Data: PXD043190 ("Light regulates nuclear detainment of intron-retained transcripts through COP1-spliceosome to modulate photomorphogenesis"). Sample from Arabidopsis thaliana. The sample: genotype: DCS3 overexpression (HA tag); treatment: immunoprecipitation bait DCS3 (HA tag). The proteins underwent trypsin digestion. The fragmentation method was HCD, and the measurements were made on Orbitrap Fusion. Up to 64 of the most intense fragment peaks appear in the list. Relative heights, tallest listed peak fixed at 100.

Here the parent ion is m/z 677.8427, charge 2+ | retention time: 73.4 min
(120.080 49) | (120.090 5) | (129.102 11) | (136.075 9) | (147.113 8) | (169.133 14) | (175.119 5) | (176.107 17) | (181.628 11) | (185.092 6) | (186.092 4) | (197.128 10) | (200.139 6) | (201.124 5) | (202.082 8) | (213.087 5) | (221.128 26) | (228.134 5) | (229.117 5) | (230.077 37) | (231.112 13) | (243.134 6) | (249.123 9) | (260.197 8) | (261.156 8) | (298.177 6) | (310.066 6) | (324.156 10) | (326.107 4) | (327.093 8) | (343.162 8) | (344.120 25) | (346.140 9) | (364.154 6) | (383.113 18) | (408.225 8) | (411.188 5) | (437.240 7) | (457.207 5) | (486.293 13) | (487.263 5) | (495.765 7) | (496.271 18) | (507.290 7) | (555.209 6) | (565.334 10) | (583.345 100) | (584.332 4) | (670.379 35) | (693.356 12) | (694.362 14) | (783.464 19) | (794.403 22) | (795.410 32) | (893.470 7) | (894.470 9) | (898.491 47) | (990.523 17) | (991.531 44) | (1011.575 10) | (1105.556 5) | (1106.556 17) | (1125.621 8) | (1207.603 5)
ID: NDNLDLSPPELK (almost certain)
Cleavages seen: 9 of 11 | Observed mass: 1353.671 Da | Residues whose order the peaks leave open: N1-D2, P9-E10
Fragment ions:
(120.080 49) (none) | (120.090 5) (none) | (129.102 11) (y1-H2O) | (136.075 9) (none) | (147.113 8) (y1) | (169.133 14) (none) | (175.119 5) (none) | (176.107 17) (none) | (181.628 11) (none) | (185.092 6) (none) | (186.092 4) (none) | (197.128 10) (none) | (200.139 6) (none) | (201.124 5) (none) | (202.082 8) (a2) | (213.087 5) (none) | (221.128 26) (none) | (228.134 5) (none) | (229.117 5) (none) | (230.077 37) (b2) | (231.112 13) (none) | (243.134 6) (none) | (249.123 9) (none) | (260.197 8) (y2) | (261.156 8) (none) | (298.177 6) (int(LSP)) | (310.066 6) (none) | (324.156 10) (int(PPE)) | (326.107 4) (b3-H2O) | (327.093 8) (b3-NH3) | (343.162 8) (int(DNL)) | (344.120 25) (b3) | (346.140 9) (none) | (364.154 6) (none) | (383.113 18) (none) | (408.225 8) (none) | (411.188 5) (int(SPPE)) | (437.240 7) (int(PPEL)) | (457.207 5) (b4) | (486.293 13) (y4) | (487.263 5) (none) | (495.765 7) (none) | (496.271 18) (none) | (507.290 7) (none) | (555.209 6) (b5-NH3) | (565.334 10) (y5-H2O) | (583.345 100) (y5) | (584.332 4) (none) | (670.379 35) (y6) | (693.356 12) (none) | (694.362 14) (none) | (783.464 19) (y7) | (794.403 22) (none) | (795.410 32) (none) | (893.470 7) (none) | (894.470 9) (none) | (898.491 47) (y8) | (990.523 17) (none) | (991.531 44) (none) | (1011.575 10) (y9) | (1105.556 5) (none) | (1106.556 17) (none) | (1125.621 8) (y10) | (1207.603 5) (none)
Probable second peptide in the scan: FTDPVTGEVFNK (2+), giving 249.123: b2, 261.156: y2, 364.154: b3, 408.225: y3, 507.290: y4, 693.356: y6, 794.403: y7, 893.470: y8, 990.523: y9, 1105.556: y10